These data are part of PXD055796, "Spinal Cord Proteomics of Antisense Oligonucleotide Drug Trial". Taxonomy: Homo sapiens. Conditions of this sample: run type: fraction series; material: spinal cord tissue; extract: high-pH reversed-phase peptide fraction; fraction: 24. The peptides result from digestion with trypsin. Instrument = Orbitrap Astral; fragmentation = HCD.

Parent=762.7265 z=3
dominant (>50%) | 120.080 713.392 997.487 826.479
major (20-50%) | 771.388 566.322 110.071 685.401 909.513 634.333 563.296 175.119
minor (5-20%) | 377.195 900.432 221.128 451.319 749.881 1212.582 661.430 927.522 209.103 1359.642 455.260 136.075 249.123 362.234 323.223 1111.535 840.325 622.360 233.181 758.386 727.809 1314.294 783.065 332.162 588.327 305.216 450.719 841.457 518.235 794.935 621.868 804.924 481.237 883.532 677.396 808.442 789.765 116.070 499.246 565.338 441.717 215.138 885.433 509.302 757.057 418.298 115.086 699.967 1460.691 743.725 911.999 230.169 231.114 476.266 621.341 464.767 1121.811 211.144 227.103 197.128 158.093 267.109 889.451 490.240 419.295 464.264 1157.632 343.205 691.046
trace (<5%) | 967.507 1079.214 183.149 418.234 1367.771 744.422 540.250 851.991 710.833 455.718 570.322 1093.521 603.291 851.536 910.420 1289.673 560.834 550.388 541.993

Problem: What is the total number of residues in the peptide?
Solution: Length: 18 residues.

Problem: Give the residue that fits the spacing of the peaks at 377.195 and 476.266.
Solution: The distance between the peaks is 99.071, which fits the residue mass of valine (V), 99.068.

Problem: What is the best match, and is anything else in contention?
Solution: (+304.21)-GFGFITFTNPEHASVAMR
Confidence in the match: 99%

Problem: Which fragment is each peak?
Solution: {"y1": 175.119, "y3": 377.195, "y4": 476.266, "y5": 563.296, "y6": 634.333, "y7": 771.388, "y8": 900.432, "y8++": 450.719, "y9": 997.487, "y9++": 499.246, "y10": 1111.535, "y11": 1212.582, "y12": 1359.642, "y13": 1460.691, "b1": 362.234, "b2": 509.302, "b3": 566.322, "b4": 713.392, "b5": 826.479, "b6": 927.522, "b9": 1289.673, "y1-NH3": 158.093, "y8-H2O++": 441.717, "y9-H2O++": 490.240, "y10-H2O": 1093.521, "b6-H2O": 909.513, "b8-H2O": 1157.632, "a4": 685.401, "parent-NH3+++": 757.057, "internal-IT-H2O": 197.128, "internal-HA": 209.103, "internal-IT": 215.138, "internal-TF-CO": 221.128, "internal-PE": 227.103, "internal-TF-H2O": 231.114, "internal-TF": 249.123, "internal-EH": 267.109, "Imm-H": 110.071, "Imm-F": 120.080, "whole tag": 305.216}

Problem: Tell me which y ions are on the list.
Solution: y1, y3, y4, y5, y6, y7, y8, y9, y10, y11, y12 and y13.

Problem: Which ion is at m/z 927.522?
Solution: The ion b6 accounts for m/z 927.522: the first 6 residues (GFGFIT), charge 1+.

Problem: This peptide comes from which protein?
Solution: RNA-binding protein 3 (RBM3, P98179), residues 48 to 65.